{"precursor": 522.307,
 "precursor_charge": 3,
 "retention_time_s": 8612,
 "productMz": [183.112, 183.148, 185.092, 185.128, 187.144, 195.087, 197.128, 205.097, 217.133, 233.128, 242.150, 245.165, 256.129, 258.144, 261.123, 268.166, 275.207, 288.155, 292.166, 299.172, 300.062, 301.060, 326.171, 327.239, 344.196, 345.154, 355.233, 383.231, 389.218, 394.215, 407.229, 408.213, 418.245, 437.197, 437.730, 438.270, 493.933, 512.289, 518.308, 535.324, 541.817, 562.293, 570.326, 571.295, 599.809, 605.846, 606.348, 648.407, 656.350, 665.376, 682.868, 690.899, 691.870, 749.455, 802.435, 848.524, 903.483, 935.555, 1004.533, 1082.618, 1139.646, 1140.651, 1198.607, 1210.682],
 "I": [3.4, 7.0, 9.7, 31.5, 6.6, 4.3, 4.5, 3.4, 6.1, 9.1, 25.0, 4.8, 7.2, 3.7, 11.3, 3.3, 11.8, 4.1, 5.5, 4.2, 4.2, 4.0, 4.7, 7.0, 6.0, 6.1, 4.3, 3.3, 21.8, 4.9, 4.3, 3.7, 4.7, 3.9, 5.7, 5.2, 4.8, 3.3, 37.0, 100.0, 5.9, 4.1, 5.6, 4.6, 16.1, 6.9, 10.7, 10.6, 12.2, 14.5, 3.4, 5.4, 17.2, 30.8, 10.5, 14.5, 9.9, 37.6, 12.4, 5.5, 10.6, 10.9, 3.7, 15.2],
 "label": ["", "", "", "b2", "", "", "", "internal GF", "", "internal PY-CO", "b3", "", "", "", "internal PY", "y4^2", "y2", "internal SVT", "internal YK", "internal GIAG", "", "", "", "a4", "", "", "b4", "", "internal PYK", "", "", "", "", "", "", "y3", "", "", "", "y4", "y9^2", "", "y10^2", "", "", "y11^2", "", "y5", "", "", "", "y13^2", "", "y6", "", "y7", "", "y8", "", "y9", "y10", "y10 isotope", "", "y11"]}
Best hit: ALGIAGFSVTIPYKK
Reliability: almost certain, 99%
Protein's organism: Chlorobaculum tepidum
Neutral mass: 1563.899 Da
Order not fixed by the main ion series: A1-L2

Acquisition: Material from Chlorobaculum tepidum TLS was analysed. Digestion: trypsin. Peptides were fragmented with HCD.